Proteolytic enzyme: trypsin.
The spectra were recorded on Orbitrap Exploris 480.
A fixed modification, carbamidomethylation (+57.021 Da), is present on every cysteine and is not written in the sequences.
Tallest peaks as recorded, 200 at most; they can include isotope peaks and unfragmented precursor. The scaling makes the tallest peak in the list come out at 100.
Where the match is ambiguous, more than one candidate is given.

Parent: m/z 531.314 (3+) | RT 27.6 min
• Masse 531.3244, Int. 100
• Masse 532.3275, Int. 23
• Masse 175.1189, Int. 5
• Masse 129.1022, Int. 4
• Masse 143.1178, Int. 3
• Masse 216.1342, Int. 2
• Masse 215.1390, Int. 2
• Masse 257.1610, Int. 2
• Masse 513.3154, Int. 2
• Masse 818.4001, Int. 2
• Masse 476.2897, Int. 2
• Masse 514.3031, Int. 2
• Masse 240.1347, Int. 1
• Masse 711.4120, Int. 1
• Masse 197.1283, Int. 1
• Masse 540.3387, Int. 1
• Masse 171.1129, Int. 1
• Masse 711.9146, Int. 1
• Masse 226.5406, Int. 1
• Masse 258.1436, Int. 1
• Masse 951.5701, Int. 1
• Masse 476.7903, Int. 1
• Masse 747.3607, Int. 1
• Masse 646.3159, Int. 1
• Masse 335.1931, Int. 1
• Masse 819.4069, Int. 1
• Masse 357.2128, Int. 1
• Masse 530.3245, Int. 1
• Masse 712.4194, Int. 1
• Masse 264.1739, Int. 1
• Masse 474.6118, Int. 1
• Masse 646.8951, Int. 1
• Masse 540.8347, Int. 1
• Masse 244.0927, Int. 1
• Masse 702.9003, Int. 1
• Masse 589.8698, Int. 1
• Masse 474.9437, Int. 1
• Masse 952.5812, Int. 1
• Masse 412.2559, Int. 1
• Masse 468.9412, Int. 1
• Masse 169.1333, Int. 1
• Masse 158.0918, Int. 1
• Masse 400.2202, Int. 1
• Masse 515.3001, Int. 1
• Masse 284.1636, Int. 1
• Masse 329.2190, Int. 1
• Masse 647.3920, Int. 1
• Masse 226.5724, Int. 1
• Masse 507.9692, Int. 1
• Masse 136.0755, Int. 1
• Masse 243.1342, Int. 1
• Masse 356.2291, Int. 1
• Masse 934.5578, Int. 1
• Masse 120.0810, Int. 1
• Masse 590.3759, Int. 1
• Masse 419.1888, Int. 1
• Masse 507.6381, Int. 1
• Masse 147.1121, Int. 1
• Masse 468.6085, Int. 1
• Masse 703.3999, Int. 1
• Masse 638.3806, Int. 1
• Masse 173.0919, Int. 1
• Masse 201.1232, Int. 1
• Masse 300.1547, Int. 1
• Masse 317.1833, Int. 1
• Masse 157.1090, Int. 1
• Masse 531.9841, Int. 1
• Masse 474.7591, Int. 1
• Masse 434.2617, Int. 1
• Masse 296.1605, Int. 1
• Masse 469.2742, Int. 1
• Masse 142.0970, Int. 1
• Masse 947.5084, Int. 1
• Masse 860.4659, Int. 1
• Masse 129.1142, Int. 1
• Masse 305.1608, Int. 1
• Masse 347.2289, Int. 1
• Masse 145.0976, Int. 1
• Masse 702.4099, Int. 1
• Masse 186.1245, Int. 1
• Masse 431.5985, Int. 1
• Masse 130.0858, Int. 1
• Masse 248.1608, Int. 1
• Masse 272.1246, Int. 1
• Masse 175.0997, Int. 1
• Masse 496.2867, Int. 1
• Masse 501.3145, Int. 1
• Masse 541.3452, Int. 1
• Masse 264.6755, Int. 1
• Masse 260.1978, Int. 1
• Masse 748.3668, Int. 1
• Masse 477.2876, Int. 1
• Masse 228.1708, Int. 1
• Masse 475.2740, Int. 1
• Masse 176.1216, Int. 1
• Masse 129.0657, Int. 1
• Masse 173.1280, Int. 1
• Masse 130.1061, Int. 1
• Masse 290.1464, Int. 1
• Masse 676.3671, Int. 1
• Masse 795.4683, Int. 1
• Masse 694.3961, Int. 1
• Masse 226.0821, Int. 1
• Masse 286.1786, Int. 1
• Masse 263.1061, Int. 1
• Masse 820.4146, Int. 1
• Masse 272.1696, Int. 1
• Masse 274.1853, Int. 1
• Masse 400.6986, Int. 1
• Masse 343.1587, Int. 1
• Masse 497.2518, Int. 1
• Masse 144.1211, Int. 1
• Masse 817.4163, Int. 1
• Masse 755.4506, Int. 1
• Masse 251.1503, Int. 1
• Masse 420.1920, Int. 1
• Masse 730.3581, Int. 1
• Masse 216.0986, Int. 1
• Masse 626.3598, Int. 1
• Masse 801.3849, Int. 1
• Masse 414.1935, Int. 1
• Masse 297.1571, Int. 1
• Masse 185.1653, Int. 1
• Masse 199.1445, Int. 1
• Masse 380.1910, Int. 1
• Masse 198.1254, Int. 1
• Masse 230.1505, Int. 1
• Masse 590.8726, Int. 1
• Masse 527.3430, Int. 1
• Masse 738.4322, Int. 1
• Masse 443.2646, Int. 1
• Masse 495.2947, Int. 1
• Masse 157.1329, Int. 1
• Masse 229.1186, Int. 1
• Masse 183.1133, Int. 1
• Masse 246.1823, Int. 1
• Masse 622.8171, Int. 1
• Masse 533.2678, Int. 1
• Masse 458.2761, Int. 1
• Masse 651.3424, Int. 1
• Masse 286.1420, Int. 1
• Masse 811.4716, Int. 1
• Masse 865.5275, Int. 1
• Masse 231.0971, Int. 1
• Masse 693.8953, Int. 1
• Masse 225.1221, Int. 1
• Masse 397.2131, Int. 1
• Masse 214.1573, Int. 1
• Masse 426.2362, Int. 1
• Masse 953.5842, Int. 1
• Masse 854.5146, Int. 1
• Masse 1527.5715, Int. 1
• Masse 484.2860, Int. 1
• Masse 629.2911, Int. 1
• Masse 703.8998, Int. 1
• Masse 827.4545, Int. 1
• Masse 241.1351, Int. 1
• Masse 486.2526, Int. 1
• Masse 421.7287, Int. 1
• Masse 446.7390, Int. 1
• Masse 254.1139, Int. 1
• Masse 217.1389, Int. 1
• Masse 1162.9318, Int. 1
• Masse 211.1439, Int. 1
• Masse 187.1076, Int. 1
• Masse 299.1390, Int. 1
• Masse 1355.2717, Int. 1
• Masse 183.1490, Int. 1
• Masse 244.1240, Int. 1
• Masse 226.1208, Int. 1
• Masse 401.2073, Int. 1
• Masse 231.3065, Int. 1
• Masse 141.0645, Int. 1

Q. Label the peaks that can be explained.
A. 175.1189: y1 +R; 272.1696: y2 +P; 527.3430: y4 +VR; 264.1739: y4^2+; 755.4506: y6 +VE; 854.5146: y7 +V; 951.5701: y8 +P; 476.2897: y8^2+; 540.3387: y9^2+ +K; 589.8698: y10^2+ +V; 646.8951: y11^2+ +N; 431.5985: y11^3+; 711.4120: y12^2+ +E; 474.6118: y12^3+; 171.1129: b2 +AV; 300.1547: b3 +E; 414.1935: b4 +N; 157.1090: y1-H2O; 158.0918: y1-NH3; 738.4322: y6-NH3; 702.4099: y12-H2O^2+; 702.9003: y12-NH3^2+; 143.1178: a2; 343.1587: internal VEN; 484.2860: internal VEVR; 129.1142: immonium R; 144.1211: a2 iso1; 176.1216: y1 iso1; 264.6755: y4^2+ iso1; 474.9437: y12^3+ iso1; 475.2740: y12^3+ iso2; 476.7903: y8^2+ iso1; 477.2876: y8^2+ iso2; 590.3759: y10^2+ iso1; 590.8726: y10^2+ iso2; 647.3920: y11^2+ iso1; 703.3999: y12-NH3^2+ iso1; 703.8998: y12-NH3^2+ iso2; 711.9146: y12^2+ iso1; 712.4194: y12^2+ iso2; 952.5812: y8 iso1; 953.5842: y8 iso2

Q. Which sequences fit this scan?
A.
#1 AVENVKPVVEVRPR (prob. 0.99)